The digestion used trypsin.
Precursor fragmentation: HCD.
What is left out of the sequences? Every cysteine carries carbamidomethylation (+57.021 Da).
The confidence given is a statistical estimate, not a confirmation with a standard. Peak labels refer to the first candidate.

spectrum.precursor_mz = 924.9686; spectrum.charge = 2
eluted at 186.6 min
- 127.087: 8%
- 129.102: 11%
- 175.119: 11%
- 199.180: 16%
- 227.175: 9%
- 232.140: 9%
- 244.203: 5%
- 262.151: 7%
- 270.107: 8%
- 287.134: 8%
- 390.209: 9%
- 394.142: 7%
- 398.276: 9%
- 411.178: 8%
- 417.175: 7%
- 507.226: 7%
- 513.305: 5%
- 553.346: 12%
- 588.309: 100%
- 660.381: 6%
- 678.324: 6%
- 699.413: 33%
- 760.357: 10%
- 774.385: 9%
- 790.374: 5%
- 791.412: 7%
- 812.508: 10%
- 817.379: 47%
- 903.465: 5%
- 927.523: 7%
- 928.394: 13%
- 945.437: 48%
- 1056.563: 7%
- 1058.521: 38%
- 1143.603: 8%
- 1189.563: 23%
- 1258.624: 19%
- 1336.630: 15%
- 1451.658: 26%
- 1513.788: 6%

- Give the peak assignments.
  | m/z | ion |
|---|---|
| 175.119 | y1 +R |
| 232.140 | y2 +G |
| 390.209 | y4 +GT |
| 588.309 | y6 +PT |
| 760.357 | y8 +GD |
| 817.379 | y9 +G |
| 945.437 | y10 +Q |
| 1058.521 | y11 +I |
| 1189.563 | y12 +M |
| 1336.630 | y13 +F |
| 1451.658 | y14 +D |
| 790.374 | y15 2+ +K |
| 398.276 | b3 +(carb)-IIK |
| 513.305 | b4 +D |
| 791.412 | b6 +FM |
| 774.385 | b6-NH3 |
| 129.102 | a1 |
| 270.107 | int(GDP) |
| 394.142 | int(DFM) |
| 507.226 | int(DFMI) |

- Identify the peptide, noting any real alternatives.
  (carb)-IIKDFMIQGGDPTGTGR (0.99)

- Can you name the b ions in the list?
  b3, b4 and b6.

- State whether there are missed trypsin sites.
  1 left uncut: after K3.